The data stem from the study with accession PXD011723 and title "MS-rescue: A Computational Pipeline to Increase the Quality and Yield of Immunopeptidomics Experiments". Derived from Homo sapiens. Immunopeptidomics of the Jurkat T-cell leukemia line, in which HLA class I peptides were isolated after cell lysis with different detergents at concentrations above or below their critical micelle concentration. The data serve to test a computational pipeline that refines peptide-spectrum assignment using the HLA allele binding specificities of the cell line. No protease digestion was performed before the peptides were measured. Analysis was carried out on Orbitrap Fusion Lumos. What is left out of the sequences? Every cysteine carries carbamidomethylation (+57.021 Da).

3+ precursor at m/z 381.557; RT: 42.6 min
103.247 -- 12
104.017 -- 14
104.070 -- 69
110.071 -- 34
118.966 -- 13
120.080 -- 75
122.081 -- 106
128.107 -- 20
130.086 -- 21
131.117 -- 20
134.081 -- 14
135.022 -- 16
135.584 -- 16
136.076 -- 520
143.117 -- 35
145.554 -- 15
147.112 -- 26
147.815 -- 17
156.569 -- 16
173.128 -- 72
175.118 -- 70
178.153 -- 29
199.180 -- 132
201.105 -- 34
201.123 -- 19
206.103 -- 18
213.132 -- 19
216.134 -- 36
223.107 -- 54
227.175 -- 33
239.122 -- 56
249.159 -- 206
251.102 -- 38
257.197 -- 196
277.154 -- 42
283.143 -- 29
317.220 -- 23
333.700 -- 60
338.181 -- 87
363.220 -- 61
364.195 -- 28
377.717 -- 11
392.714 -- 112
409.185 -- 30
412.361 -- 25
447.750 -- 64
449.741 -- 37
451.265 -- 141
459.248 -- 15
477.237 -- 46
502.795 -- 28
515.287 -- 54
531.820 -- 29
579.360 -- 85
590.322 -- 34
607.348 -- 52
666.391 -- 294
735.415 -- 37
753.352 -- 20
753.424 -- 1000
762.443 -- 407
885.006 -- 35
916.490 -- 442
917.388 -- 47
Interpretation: ILYSSKLYR
Conf.: 0.99
Other candidates: -
Modified residues: none
Molecular formula: C54H87N13O14
Matched intensity: 62%
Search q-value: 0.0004
From protein: BTB/POZ domain-containing protein KCTD20 (KCTD20, Q7Z5Y7)
Residues: 286-294
Organism: Homo sapiens
Precursor neutral mass: 1141.649 Da
Assignments:
* 136.076 = Imm-Y
* 175.118 = y1
* 199.180 = a2
* 216.134 = int(SK)
* 223.107 = int(YS-CO)
* 227.175 = b2
* 249.159 = int(LY-CO)
* 251.102 = int(YS)
* 277.154 = int(LY)
* 333.700 = y5++
* 338.181 = y2
* 449.741 = y7-H2O++
* 451.265 = y3
* 515.287 = y8++
* 579.360 = y4
* 666.391 = y5
* 735.415 = y6-H2O
* 753.424 = y6
* 916.490 = y7